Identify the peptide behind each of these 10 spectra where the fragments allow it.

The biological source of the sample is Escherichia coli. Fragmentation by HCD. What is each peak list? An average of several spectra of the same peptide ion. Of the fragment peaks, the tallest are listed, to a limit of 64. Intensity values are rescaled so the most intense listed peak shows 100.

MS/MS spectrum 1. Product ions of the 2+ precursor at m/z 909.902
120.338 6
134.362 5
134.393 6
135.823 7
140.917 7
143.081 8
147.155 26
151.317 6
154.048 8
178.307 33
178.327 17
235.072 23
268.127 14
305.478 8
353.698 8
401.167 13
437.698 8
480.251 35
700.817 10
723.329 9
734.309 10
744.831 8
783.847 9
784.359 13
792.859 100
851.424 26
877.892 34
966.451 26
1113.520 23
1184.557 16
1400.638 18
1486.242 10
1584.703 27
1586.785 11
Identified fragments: y4 (480.251), y6 (723.329), y7 (851.424), y8 (966.451), y9 (1113.520), y10 (1184.557), y12 (1400.638), y12++ (700.817), y14 (1584.703), y14++ (792.859), b2 (235.072), y14-H2O++ (783.847), b3-CH4SO (268.127), precursor-CH4SO++ (877.892), AA internal (143.081), PSTD internal (401.167), y14-H2O++ M+1 (784.359)
Leading candidate: SM(+15.99)PSTDAFDKQDAAYR (0.99)
Monoisotopic mass: 1817.7890 Da

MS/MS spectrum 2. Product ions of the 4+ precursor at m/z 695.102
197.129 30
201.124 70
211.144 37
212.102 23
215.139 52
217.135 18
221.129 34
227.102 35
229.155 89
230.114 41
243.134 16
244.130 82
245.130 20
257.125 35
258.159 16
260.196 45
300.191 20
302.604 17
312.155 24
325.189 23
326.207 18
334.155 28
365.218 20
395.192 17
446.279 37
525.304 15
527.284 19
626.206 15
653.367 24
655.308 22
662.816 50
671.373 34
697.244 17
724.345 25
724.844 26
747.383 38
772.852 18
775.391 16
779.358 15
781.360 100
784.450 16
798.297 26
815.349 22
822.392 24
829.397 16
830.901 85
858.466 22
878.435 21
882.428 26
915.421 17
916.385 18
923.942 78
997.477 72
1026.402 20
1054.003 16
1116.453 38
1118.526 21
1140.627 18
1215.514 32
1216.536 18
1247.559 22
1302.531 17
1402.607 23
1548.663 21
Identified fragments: y2 (260.196), y3 (446.279), y5 (747.383), y11++ (724.345), y12++ (781.360), y13++ (830.901), y14++ (923.942), y15++ (997.477), y16++ (1054.003), b2 (201.124), b6 (671.373), b7 (784.450), y12-NH3++ (772.852), y13-NH3++ (822.392), y14-NH3++ (915.421), b5-H2O (525.304), b6-H2O (653.367), y11++ M+1 (724.844)
Leading candidate: SILTQQIFWVNSNRPMDWDWIK (0.90)
Monoisotopic mass: 2776.3795 Da

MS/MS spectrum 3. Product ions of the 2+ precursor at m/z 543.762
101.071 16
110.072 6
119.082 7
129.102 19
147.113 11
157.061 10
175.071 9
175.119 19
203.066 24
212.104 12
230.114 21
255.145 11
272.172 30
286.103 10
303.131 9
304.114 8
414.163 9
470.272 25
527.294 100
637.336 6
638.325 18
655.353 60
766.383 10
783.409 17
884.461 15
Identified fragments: y1 (175.119), y2 (272.172), y4 (470.272), y5 (527.294), y6 (655.353), y7 (783.409), y8 (884.461), b2 (203.066), b3 (304.114), y2-NH3 (255.145), y6-H2O (637.336), y6-NH3 (638.325), y7-NH3 (766.383), b3-H2O (286.103), b4-H2O (414.163), a2 (175.071), TQ-H2O internal (212.104), TQ internal (230.114), immonium Q (101.071)
Leading candidate: SDTQQGPTPR (0.99)
Monoisotopic mass: 1085.5102 Da

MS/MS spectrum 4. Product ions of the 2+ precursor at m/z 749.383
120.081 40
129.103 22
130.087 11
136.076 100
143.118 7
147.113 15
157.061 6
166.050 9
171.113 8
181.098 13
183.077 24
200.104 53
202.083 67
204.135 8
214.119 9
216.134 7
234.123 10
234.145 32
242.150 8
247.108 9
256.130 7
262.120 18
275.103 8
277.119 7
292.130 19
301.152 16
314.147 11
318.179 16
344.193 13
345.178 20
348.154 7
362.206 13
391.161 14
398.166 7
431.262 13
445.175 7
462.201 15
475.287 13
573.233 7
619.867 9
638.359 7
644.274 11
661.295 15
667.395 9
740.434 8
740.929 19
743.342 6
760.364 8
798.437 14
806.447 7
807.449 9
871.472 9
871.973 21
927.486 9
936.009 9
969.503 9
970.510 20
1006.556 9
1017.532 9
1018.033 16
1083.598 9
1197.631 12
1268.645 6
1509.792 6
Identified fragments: y1 (147.113), y2 (204.135), y3 (318.179), y4 (431.262), y7 (806.447), y8 (969.503), y10 (1197.631), b2 (202.083), b3 (301.152), y1-H2O (129.103), y1-NH3 (130.087), b4-H2O (398.166), immonium F (120.081), immonium Y (136.076)
Leading candidate: SNVN(+0.98)LYDFLLNGK (0.98)
Monoisotopic mass: 1496.7511 Da

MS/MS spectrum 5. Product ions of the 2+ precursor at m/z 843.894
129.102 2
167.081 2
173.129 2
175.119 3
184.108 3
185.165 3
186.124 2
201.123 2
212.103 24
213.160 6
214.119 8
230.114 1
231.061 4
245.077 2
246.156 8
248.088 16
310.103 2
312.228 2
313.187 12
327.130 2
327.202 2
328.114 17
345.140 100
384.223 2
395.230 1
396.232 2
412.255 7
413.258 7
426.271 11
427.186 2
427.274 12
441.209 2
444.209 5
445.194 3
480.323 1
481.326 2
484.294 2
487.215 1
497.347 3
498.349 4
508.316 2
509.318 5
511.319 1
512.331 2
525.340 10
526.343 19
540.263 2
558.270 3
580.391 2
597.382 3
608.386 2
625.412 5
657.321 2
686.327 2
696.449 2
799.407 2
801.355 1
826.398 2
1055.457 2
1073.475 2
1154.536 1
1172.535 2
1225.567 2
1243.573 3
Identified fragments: y2 (248.088), y3 (345.140), y4 (444.209), b2 (201.123), b4 (445.194), b5 (558.270), b6 (686.327), b7 (801.355), b10 (1073.475), b11 (1172.535), b12 (1243.573), y2-NH3 (231.061), y3-H2O (327.130), y3-NH3 (328.114), b4-H2O (427.186), b5-H2O (540.263), b10-H2O (1055.457), b11-H2O (1154.536), b12-H2O (1225.567), a2 (173.129), PN-CO internal (184.108), PN internal (212.103), DE internal (245.077)
Leading candidate: SLDELQDGSQVAVPND (0.99)
Monoisotopic mass: 1685.7744 Da

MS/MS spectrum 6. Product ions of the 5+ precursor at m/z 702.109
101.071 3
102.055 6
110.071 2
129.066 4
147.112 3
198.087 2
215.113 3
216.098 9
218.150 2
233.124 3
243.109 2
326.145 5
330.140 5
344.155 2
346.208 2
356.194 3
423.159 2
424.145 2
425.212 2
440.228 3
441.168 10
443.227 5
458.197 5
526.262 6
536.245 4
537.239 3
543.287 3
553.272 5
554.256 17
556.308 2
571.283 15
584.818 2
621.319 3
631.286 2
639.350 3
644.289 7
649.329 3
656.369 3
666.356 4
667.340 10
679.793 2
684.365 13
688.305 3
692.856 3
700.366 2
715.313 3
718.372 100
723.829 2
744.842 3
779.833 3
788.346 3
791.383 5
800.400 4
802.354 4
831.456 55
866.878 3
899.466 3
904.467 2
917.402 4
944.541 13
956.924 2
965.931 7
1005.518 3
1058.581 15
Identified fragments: y7 (800.400), y8 (899.466), y13++ (744.842), y14++ (802.354), y15++ (866.878), y16++ (917.402), y17++ (965.931), y17+++ (644.289), b10++ (631.286), y17-H2O++ (956.924), b11-H2O++ (679.793), b12-H2O++ (715.313), b13-H2O++ (779.833), immonium Q (101.071), immonium E (102.055), immonium H (110.071)
Leading candidate: RMAEENKWTDN(+0.98)AEPTEDSSDYHVTTSQHAR (0.75) or RMAEEN(+0.98)KWTDNAEPTEDSSDYHVTTSQHAR (0.15)

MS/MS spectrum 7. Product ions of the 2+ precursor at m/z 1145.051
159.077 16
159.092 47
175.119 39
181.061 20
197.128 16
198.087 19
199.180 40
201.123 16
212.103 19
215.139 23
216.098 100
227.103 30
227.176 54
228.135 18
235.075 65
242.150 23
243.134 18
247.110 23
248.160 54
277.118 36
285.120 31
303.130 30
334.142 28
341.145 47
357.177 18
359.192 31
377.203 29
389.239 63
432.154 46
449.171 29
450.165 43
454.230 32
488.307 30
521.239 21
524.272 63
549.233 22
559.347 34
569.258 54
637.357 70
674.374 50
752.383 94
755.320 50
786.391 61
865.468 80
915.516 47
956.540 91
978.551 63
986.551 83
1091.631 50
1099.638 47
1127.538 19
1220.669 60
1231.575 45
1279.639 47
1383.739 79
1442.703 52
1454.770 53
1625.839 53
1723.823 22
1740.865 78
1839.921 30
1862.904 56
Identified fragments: y2 (248.160), y3 (377.203), y4 (524.272), y5 (637.357), y6 (752.383), y7 (865.468), y8 (978.551), y9 (1091.631), y10 (1220.669), y11 (1383.739), y12 (1454.770), y14 (1625.839), y15 (1740.865), y16 (1839.921), b2 (216.098), b3 (303.130), b4 (450.165), b5 (549.233), y3-H2O (359.192), b2-H2O (198.087), b3-H2O (285.120), b4-H2O (432.154), a5 (521.239), LL-CO internal (199.180), EL-CO internal (215.139), LL internal (227.176), SM(+15.99) internal (235.075), EL internal (243.134), M(+15.99)V internal (247.110), FE internal (277.118), SM(+15.99)V internal (334.142), SM(+15.99)VD internal (449.171)
Leading candidate: SQSM(+15.99)VDGNAYELLLDLFETK (0.99)
Monoisotopic mass: 2288.0882 Da

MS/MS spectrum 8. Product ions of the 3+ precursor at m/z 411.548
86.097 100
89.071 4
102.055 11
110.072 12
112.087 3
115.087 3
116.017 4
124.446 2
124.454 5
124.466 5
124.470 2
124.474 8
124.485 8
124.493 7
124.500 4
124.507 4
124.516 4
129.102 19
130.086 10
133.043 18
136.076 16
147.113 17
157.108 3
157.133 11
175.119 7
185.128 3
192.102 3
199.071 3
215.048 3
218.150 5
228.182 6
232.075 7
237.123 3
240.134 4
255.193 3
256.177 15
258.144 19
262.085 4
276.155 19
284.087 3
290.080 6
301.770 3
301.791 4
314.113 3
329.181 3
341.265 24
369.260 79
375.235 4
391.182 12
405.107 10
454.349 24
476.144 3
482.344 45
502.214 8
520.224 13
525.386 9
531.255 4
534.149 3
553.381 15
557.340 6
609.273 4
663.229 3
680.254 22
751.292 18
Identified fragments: y1 (147.113), y2 (276.155), y3 (391.182), y4 (520.224), y5 (680.254), y6 (751.292), b2 (256.177), b3 (369.260), b4 (482.344), b5 (553.381), y1-H2O (129.102), y1-NH3 (130.086), y2-H2O (258.144), y4-H2O (502.214), y5-NH3 (663.229), a2 (228.182), a3 (341.265), a4 (454.349), a5 (525.386), IA-CO internal (157.133), IA internal (185.128), AC(+57.02) internal (232.075), C(+57.02)E-CO internal (262.085), C(+57.02)E internal (290.080), C(+57.02)ED internal (405.107), AC(+57.02)ED internal (476.144), C(+57.02)EDE internal (534.149), immonium L/I (86.097), immonium E (102.055), immonium R-NH3 (112.087), immonium C(cam) (133.043)
Leading candidate: RVLIAC(+57.02)EDEK (0.99)
Monoisotopic mass: 1231.6231 Da

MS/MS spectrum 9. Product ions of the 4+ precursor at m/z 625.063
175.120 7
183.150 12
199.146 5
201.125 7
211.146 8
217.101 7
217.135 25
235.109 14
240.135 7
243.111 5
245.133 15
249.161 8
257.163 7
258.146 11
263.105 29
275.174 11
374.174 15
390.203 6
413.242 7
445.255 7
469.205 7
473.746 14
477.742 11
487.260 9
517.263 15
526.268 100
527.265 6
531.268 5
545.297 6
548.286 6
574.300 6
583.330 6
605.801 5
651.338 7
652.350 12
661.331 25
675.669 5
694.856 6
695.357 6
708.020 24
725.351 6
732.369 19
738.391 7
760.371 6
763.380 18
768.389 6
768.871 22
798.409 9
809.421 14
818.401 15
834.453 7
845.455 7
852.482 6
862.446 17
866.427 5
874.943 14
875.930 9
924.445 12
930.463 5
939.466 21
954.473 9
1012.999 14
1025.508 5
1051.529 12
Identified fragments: y1 (175.120), y4 (445.255), y5 (574.300), y6 (661.331), y7 (732.369), y8 (845.455), y15++ (818.401), b4 (548.286), b6 (763.380), b7 (862.446), b8 (1025.508), b10++ (605.801), a7 (834.453)
Leading candidate: RYVESQVYQGVVEN(+0.98)LASEQAAR (0.99)
Monoisotopic mass: 2496.2245 Da

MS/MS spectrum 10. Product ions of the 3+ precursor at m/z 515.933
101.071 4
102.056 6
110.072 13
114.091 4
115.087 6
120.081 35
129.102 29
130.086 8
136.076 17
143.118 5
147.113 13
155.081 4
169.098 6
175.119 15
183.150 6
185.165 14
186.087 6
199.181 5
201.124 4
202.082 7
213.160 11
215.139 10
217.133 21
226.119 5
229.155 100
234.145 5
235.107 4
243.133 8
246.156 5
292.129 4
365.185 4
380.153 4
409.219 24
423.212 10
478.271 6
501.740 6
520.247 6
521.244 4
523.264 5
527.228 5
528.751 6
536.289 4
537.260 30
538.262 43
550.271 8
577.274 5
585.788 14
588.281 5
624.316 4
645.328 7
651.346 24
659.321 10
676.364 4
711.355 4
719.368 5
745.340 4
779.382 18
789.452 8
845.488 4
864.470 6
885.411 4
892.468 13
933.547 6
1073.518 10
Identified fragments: y2 (229.155), b2 (202.082), b6 (711.355), b8++ (501.740), b9 (1073.518), b9++ (537.260), b10++ (585.788), b11++ (659.321), y1-H2O (114.091), b4-H2O (409.219), b9-NH3++ (528.751), b10-NH3++ (577.274), AP internal (169.098), YQ internal (292.129), immonium Q (101.071), immonium H (110.072), immonium F (120.081), immonium Y (136.076)
Leading candidate: SNKPFHYQAPFPL (0.99)
Monoisotopic mass: 1544.7776 Da